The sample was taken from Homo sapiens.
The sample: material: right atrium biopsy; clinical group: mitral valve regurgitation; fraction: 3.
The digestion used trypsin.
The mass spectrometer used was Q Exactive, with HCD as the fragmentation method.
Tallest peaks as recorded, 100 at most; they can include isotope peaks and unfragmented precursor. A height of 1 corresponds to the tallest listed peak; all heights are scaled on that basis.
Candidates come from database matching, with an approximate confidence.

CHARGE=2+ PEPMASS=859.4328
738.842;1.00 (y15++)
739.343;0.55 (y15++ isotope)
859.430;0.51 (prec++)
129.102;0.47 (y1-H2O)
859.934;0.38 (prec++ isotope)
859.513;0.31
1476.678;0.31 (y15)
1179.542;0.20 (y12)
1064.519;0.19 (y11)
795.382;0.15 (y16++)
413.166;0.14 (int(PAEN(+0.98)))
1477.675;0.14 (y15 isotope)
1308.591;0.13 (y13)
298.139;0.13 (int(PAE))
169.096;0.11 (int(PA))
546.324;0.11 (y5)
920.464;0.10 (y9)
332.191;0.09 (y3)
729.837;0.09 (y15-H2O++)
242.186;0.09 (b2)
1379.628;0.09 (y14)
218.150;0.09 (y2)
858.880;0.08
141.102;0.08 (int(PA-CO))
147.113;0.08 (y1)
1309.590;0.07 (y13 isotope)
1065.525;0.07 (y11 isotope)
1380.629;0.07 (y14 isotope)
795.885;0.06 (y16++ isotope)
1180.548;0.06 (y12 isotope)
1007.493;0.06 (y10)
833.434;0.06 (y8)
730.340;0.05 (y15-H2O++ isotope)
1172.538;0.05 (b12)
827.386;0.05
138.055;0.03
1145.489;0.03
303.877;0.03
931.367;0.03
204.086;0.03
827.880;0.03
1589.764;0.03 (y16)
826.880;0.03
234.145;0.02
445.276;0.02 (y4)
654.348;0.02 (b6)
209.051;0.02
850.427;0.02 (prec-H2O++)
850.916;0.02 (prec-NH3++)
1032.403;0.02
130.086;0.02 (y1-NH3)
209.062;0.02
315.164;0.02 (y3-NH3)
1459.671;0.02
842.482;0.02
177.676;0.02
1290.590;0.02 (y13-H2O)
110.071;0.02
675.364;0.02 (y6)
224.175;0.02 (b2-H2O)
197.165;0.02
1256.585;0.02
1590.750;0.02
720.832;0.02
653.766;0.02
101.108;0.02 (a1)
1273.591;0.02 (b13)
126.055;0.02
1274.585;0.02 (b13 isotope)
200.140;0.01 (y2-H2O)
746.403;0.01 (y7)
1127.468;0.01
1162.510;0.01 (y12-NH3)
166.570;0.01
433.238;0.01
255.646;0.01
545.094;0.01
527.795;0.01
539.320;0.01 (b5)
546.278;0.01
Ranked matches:
- KLPAEN(+0.98)GSSSAETLNAK, very strong, 99%
Molecular formula: C71H120N20O29; Explained intensity: 86%; Backbone bonds with an ion: 16 of 16; Source protein: Myosin light chain kinase, smooth muscle (MYLK, Q15746)